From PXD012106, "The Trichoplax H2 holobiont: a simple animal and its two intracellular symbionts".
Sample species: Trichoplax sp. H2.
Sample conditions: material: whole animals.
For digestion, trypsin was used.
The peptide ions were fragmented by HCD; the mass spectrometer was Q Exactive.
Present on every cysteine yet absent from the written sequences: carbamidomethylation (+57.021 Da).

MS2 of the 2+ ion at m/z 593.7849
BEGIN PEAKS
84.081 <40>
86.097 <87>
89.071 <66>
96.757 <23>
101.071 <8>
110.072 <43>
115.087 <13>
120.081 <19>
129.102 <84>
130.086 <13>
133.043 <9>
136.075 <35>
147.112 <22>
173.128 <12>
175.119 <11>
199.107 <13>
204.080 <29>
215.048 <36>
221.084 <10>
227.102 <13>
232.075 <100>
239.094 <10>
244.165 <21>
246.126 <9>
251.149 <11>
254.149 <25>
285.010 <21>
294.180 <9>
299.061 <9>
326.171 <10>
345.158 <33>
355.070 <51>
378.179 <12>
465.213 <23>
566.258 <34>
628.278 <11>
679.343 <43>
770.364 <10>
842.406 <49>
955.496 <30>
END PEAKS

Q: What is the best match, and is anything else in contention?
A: ACLYLTSCAK
Estimated confidence: near certain, 99%

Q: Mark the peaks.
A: 84.081 imm(K-NH3), 86.097 imm(L/I), 129.102 y1-H2O, 130.086 y1-NH3, 133.043 imm(C(cam)), 136.075 imm(Y), 147.112 y1, 204.080 a2, 232.075 b2, 345.158 b3, 378.179 y3, 465.213 y4, 566.258 y5, 679.343 y6, 842.406 y7, 955.496 y8

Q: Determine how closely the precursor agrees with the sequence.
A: The theoretical m/z is 593.7834, which gives an error of +2.6 ppm.

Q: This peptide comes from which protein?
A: 26S proteasome non-ATPase regulatory subunit 2 (TRIADDRAFT_36957, B3RL38, Trichoplax adhaerens), residues 175 to 184.

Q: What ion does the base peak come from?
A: Identity of m/z 232.075: b2 - the first 2 residues (AC), charge 1+.